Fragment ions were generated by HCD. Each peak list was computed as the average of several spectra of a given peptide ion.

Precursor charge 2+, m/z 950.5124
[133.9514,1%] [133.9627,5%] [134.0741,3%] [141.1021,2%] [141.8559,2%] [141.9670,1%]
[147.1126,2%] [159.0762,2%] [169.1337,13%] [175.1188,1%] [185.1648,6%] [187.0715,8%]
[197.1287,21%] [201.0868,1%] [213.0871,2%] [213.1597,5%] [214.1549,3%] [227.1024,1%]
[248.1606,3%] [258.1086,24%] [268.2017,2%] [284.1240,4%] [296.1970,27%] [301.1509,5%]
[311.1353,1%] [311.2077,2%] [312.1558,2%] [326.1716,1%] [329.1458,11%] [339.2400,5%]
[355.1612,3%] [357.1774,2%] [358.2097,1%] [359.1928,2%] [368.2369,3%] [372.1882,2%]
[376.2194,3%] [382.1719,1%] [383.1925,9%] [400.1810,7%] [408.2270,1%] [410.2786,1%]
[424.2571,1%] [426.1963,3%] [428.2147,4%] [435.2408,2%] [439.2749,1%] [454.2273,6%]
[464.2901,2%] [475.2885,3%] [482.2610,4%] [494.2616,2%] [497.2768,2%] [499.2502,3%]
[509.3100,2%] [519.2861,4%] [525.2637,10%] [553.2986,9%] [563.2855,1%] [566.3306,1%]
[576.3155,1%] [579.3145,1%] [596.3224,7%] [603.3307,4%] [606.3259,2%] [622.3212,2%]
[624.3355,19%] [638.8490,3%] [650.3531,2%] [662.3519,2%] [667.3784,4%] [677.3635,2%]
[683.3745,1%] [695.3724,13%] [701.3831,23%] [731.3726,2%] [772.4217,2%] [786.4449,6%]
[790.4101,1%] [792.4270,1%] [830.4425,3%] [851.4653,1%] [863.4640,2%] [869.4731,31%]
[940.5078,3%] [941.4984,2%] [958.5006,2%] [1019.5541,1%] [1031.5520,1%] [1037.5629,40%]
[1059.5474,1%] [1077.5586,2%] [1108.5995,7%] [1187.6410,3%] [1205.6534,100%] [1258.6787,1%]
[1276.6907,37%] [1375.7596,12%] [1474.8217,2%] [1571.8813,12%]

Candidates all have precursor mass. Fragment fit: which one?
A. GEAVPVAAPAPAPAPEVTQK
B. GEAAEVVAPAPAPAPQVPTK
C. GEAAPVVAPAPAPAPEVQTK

Candidate C.

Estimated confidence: 0.99
Interpreted peaks: 147.1126: y1, 159.0762: a2, 169.1337: PV-CO internal, 187.0715: b2, 197.1287: PV internal, 201.0868: EA internal, 227.1024: PE internal, 248.1606: y2, 258.1086: b3, 296.1970: PVV internal, 301.1509: a4, 311.1353: b4-H2O, 326.1716: PEV internal, 329.1458: b4, 357.1774: EVQ internal, 358.2097: y3-H2O, 359.1928: y3-NH3, 376.2194: y3, 426.1963: b5, 454.2273: PEVQ internal, 464.2901: PVVAP internal, 475.2885: y4, 494.2616: PAPEV internal, 497.2768: a6, 519.2861: y10²⁺, 525.2637: b6, 563.2855: PAPAPE internal, 603.3307: y12²⁺, 606.3259: b7-H2O, 622.3212: PAPEVQ internal, 624.3355: b7, 638.8490: y13²⁺, 667.3784: a8, 677.3635: b8-H2O, 683.3745: y6-H2O, 695.3724: b8, 701.3831: y6, 772.4217: y7, 786.4449: y16²⁺, 792.4270: b9, 851.4653: y8-H2O, 863.4640: b10, 869.4731: y8, 940.5078: y9, 941.4984: y9 M+1, 1019.5541: y10-H2O, 1031.5520: b12, 1037.5629: y10, 1108.5995: y11, 1187.6410: y12-H2O, 1205.6534: y12, 1258.6787: y13-H2O, 1276.6907: y13, 1375.7596: y14, 1474.8217: y15, 1571.8813: y16